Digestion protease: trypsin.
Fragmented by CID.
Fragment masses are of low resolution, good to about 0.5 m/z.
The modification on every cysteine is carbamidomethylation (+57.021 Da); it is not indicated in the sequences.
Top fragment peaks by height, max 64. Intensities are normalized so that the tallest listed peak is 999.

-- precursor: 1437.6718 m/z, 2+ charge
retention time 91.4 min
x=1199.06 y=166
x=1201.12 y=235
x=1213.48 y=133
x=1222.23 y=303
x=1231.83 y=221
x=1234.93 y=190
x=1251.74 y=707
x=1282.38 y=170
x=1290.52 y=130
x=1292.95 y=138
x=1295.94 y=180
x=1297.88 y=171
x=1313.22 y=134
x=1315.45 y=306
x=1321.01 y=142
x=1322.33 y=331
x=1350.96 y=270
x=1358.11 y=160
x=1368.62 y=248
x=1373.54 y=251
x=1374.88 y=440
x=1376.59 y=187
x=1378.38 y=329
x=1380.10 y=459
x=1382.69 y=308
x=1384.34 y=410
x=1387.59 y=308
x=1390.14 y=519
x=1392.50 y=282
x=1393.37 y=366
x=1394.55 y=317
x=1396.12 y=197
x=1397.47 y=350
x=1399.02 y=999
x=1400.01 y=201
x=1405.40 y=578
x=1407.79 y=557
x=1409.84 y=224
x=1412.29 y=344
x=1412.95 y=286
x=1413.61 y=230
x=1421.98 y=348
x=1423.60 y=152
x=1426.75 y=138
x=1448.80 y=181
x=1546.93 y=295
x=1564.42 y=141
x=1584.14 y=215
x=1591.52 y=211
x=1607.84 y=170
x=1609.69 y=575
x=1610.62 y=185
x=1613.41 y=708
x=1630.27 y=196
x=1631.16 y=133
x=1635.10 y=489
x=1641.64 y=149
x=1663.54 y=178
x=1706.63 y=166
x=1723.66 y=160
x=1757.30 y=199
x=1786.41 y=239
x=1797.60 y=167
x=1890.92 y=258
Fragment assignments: y20++ = 1251.74; y12 = 1423.60; y13 = 1609.69; y13 isotope = 1610.62
Peptide call: IMKPQDFEYIWQNFVEQEEGESK
Confidence: 90%
Mods: none
Monoisotopic mass: 2873.3218 Da
Intensity explained: 9%
Cleavages seen: 3 of 22
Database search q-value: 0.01
Order not shown by the fragments: I1-K3, P4-I10, Q12-K23